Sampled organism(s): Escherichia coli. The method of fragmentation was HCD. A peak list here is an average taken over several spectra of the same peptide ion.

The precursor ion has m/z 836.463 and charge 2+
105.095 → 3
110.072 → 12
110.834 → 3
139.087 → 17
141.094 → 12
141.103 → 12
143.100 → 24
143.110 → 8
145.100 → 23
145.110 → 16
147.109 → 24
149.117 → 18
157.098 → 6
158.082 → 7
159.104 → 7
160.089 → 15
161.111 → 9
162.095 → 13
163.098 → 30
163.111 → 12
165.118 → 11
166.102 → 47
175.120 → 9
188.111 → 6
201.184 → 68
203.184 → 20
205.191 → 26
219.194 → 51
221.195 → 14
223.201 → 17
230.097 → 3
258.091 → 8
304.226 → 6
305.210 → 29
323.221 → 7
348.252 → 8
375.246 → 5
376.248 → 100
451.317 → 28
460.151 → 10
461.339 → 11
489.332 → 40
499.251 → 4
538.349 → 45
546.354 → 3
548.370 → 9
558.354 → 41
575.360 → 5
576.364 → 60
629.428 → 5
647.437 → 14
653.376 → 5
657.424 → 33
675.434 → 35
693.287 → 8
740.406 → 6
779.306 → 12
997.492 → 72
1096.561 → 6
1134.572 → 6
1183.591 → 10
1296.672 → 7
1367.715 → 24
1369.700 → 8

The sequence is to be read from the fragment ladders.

In neutral form, the 2+ precursor at m/z 836.463 has a mass of 1670.911 Da.

The y-ion series, read from the C-terminus, with a start of 19.018 (water plus a proton):
y1 451.317: +432.299 = K(+304.21)
y2 538.349: +87.032 = S
y3 653.376: +115.027 = D
y4 740.406: +87.030 = S
y6 997.492: +257.086 = maybe E + Q; order not shown
y7 1096.561: +99.069 = V
y8 1183.591: +87.030 = S
y9 1296.672: +113.081 = L/I
From the last y ion up to MH+: 375.25 = A with the terminal +304.21

The b ions, taken from the N-terminus, build up from a proton (1.007):
b1 376.248: +375.241 = A with the terminal +304.21
b2 489.332: +113.084 = L/I
b3 576.364: +87.032 = S
b4 675.434: +99.070 = V
b 1134.572: +459.138 = unidentified residues
Subtract the last b ion from the whole peptide (MH+, less water): 519.34 = maybe K(+304.21) + S; order not shown

Combined: (itraq8)-ALSV<gap 257.086>SDSK(itraq8). These steps give only the mass of each gap. I and L are not distinguished.

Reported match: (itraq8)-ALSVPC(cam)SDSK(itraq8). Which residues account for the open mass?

- PC(cam): calculated 257.083, observed 257.086
The peptide's calculated mass is 1670.912 Da.

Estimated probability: 99%
Explained peaks:
451.317,y1
538.349,y2
653.376,y3
740.406,y4
997.492,y6
499.251,y6^2
1096.561,y7
1183.591,y8
1296.672,y9
376.248,b1
489.332,b2
576.364,b3
675.434,b4
1134.572,b8
558.354,b3-H2O
657.424,b4-H2O
348.252,a1
461.339,a2
548.370,a3
647.437,a4
230.097,int(PC(cam)-CO)
258.091,int(PC(cam))
460.151,int(PC(cam)SD)
305.210,tag ion